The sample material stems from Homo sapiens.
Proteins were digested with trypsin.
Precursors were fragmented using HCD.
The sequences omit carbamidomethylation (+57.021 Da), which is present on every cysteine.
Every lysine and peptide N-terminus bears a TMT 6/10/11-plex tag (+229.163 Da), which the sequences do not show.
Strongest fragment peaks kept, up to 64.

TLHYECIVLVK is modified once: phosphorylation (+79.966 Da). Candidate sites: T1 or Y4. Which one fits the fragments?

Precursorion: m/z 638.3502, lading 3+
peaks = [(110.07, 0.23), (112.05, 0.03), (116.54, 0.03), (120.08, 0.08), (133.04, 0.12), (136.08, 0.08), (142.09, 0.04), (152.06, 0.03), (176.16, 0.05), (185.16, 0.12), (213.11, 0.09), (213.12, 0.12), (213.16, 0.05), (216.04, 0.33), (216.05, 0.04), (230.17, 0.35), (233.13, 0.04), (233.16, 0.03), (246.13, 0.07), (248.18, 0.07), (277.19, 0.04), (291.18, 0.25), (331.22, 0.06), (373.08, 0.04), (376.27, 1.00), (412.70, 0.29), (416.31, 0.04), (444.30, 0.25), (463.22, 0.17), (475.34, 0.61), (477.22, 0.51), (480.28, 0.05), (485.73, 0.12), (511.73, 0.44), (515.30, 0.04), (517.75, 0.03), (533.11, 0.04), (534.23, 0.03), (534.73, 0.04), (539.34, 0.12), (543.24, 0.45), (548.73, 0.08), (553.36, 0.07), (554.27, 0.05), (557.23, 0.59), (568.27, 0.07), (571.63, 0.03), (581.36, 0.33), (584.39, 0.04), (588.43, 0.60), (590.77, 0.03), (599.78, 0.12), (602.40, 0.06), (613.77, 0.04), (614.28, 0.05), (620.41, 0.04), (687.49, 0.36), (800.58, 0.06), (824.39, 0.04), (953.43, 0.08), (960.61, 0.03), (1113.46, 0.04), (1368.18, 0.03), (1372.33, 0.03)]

The modification is placed on Y4, which gives TLHY(ph)ECIVLVK. Evidence: b3^2 at 291.18, b2 at 444.30 and b3 at 581.36. Fits Y4. Does not fit T1.

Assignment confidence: very strong, 99%
Fragment matches:
110.07 imm(H)
133.04 imm(C(cam))
136.08 imm(Y)
185.16 int. IV-CO
213.16 int. IV
216.04 imm(Y(ph))
230.17 intact tag
291.18 b3^2
331.22 b1
373.08 int. Y(ph)E
376.27 y1
412.70 b4^2
416.31 a2
444.30 b2
475.34 y2
477.22 b5^2
533.11 int. Y(ph)EC
553.36 a3
557.23 b6^2
581.36 b3
588.43 y3
613.77 b7^2
614.28 b7^2 13C
687.49 y4
800.58 y5
824.39 b4
953.43 b5
960.61 y6
1113.46 b6